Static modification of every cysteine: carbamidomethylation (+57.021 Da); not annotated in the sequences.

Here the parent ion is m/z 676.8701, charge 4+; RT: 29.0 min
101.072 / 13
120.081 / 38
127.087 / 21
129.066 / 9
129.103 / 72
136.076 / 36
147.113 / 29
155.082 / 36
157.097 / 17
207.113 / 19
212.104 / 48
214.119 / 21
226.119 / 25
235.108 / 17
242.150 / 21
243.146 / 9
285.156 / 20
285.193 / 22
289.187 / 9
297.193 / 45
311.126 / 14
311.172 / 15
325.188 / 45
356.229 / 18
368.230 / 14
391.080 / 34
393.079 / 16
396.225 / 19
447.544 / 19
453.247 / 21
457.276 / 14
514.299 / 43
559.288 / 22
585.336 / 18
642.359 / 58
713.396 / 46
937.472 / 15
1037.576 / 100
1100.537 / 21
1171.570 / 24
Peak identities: y1 at 147.113, y3 at 289.187, y5 at 457.276, y6 at 514.299, y7 at 585.336, y8 at 642.359, y9 at 713.396, y13 at 1037.576, b2 at 235.108, b6 at 559.288, b13 at 1100.537, b14 at 1171.570, y1-H2O at 129.103, a2 at 207.113, internal AG-CO at 101.072, internal PG-CO at 127.087, internal AG at 129.066, internal PG at 155.082, internal GV at 157.097, internal PGG at 212.104, internal GVG at 214.119, internal PAG at 226.119, internal GAL at 242.150, internal AGVG at 285.156, internal GVPG at 311.172, internal PAGV at 325.188, internal PGGLA at 396.225, internal PAGVGA at 453.247, imm Y at 136.076
Call: YAPAGVGALGDAGALAGVGVPGGLAGAGPAAAK, 0.90
Modified residues: none; Theoretical neutral mass: 2703.4344 Da; Error: +6.2 ppm; Intensity explained: 78%; Bonds covered: 12 of 32; Source protein: Elastin (ELN, A0A5F5PZQ7); Measured neutral mass: 2703.451 Da; Order not shown by the fragments: Y1-A2, P3-V6, G7-G13, L15-V20, P21-L24, P29-A30

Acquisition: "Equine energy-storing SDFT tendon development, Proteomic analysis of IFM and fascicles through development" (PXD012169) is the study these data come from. Organism(s): Equus caballus. The study asks when and where functional adaptation happens in the energy-storing equine superficial digital flexor tendon during late development. Fascicles and interfascicular matrix were laser-captured from tendons of horses grouped by age, from foetus through non-weight-bearing newborns to 1–2 years, and analysed by label-free proteomics. Conditions of this sample: material: superficial digital flexor tendon interfascicular matrix; time: 0-1 month. The enzyme used for digestion was trypsin. These spectra were measured on Q Exactive.